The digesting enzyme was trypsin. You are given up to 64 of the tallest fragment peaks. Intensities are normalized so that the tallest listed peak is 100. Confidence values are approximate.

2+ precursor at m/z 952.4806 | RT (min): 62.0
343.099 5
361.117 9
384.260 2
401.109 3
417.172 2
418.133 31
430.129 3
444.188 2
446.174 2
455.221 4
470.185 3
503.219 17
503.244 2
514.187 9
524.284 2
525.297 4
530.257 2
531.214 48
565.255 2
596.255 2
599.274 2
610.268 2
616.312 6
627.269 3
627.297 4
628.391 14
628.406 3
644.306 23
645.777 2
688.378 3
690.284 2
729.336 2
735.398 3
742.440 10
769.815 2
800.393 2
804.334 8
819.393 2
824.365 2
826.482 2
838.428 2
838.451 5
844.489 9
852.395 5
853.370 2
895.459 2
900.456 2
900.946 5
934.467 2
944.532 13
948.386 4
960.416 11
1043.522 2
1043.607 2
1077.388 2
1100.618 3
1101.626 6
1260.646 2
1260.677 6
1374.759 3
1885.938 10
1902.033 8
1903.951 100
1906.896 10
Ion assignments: y6 = 628.41 | y7 +N = 742.44 | y9 +TT = 944.53 | y10 +V = 1043.61 | y11 +G = 1100.62 | y12 +C[Carbamidomethyl] = 1260.68 | y17++ = 895.46 | b3 +NDM = 361.12 | b4 +G = 418.13 | b5 +I = 531.21 | b6 +I = 644.31 | b7 +C[Carbamidomethyl] = 804.33 | b9 +GV = 960.42 | y8-NH3 = 826.48 | y14-NH3++ = 735.40 | b4-NH3 = 401.11 | b5-NH3 = 514.19 | b6-NH3 = 627.27 | a6 = 616.31 | p = 1903.95
Peptide candidates:
  NDMGIIC[Carbamidomethyl]GVTTNPSLIAK (99%)
Mods: carbamidomethylation on C7 | Chemical formula: C80H138N22O27S2 | Calculated monoisotopic mass: 1902.9543 Da | Share of listed intensity explained: 63% | Bond coverage: 10 of 17 | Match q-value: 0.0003 | Cleavage: one end was not made by the enzyme | Order not fixed by the main ion series: D2-M3, P13-K18